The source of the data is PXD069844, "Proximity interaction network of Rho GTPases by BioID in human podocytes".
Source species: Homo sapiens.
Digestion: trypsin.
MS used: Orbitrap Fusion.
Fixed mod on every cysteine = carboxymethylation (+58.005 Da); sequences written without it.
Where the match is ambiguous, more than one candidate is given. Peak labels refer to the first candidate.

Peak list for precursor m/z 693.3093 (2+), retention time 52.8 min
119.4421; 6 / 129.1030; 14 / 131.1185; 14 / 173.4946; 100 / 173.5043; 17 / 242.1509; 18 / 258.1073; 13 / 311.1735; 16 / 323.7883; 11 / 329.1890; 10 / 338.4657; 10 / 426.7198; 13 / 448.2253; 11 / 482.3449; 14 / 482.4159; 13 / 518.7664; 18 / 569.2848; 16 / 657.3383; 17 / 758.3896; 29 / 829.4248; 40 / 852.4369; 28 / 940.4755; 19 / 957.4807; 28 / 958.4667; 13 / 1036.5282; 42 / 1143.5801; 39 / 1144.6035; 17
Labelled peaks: 426.7198 = y7++; 518.7664 = y9++; 569.2848 = y10++; 852.4369 = y7; 1036.5282 = y9
Suggested sequence: SCTPSPDQISHR - 90%
Bond coverage: 3 of 11; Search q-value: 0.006; Protein's organism: Homo sapiens; Neutral mass: 1384.604 Da; Order not shown by the fragments: S1-C2, P4-S5, P6-R12
Likely also present: LQSVQATGPSSPGR, charge 2, m/z 692.86; its peaks: 242.1509 = b2; 657.3383 = y7; 829.4248 = y9; 957.4807 = y10; 1143.5801 = y12